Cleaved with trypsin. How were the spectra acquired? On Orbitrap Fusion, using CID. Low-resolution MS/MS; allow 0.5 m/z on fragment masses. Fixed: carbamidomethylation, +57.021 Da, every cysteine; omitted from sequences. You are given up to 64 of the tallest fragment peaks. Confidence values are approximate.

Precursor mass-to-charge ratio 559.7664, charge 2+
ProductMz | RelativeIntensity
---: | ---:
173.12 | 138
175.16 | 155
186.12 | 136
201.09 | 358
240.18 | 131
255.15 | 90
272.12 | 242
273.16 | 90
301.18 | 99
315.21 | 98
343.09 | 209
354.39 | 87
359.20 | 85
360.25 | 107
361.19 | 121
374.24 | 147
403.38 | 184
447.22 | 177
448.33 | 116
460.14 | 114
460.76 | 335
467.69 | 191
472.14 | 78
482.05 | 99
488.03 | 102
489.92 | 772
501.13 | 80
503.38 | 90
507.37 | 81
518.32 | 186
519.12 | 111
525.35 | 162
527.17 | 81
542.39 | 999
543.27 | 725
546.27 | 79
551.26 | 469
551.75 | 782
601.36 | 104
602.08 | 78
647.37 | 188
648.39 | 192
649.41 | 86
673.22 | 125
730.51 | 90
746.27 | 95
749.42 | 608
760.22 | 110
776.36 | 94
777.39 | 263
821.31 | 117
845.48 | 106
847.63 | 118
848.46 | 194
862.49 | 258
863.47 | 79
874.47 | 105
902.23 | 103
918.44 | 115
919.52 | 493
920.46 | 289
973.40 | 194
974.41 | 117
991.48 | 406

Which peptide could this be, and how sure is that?
AEAAEEASAAAK
Confidence: very high
Other possibilities: nothing close

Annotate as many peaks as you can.
360.25 -> y4; 447.22 -> y5; 518.32 -> y6; 647.37 -> y7; 776.36 -> y8; 918.44 -> y10; 201.09 -> b2; 272.12 -> b3; 343.09 -> b4; 472.14 -> b5; 601.36 -> b6; 501.13 -> y6-17; 173.12 -> a2; 315.21 -> a4; 551.26 -> precursor-18^2+; 551.75 -> precursor-17^2+